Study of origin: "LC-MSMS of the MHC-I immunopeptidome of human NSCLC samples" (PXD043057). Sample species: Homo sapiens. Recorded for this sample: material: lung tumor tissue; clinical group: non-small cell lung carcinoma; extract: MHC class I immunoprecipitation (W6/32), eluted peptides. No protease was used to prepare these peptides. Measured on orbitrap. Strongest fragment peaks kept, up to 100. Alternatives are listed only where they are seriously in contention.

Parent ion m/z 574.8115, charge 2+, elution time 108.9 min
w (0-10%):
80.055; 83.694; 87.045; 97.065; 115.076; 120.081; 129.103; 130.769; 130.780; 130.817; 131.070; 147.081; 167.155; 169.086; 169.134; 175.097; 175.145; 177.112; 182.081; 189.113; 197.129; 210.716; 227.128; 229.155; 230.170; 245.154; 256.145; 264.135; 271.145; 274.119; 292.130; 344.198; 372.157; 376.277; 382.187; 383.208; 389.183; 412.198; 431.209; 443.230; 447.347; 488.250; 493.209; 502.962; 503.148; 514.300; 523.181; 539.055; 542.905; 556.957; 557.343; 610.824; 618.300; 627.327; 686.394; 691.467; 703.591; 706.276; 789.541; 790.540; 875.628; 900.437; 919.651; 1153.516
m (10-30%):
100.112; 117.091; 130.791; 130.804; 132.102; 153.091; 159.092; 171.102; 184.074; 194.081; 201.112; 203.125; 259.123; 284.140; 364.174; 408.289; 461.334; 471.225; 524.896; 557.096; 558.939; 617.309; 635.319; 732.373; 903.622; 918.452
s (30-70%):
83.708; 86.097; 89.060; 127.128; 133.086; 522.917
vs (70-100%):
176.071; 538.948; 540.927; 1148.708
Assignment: QYPVFPWVI - 0.55; else QYPVFPWVL - 0.40
Neutral mass: 1147.608 Da
Assigned peaks under the best match:
ion	m/z
Imm-L/I	86.10
b(5)	635.32
Imm-W	159.09
b(6)	732.37
y(1)	132.10
b(4)-NH3	471.23
b(5)-H2O	617.31
b(7)	918.45
Imm-F	120.08
a(2)	264.14
b(2)-H2O	274.12
b(3)-NH3	372.16
b(2)	292.13
b(3)	389.18
b(4)	488.25
b(7)-H2O	900.44
y(4)	514.30